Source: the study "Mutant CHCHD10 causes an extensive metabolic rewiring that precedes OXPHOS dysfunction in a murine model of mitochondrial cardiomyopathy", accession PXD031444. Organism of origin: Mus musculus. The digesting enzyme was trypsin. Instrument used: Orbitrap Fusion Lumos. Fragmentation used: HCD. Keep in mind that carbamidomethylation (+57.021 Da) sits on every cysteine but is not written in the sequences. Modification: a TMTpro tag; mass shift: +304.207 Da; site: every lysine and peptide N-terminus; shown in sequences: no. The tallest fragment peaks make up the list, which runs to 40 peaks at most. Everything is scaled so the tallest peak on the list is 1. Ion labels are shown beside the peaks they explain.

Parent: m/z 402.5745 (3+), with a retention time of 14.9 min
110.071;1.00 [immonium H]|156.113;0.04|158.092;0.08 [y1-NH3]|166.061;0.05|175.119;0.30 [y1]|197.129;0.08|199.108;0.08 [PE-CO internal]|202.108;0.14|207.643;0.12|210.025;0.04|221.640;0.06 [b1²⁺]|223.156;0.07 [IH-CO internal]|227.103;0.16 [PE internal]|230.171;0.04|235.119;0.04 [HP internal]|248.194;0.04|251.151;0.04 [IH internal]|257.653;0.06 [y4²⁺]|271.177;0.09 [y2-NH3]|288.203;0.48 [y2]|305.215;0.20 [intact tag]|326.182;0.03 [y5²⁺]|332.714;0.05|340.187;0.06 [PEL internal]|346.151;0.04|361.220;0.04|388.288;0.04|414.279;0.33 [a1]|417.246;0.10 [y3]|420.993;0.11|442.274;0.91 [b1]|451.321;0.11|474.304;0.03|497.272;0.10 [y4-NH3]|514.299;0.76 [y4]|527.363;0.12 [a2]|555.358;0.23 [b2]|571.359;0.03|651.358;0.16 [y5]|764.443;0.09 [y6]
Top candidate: HIHPELR [0.99]
Theoretical neutral mass: 1204.7001 Da; Explained intensity: 84%; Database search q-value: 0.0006; Measured neutral mass: 1204.702 Da; Order taken from the database: none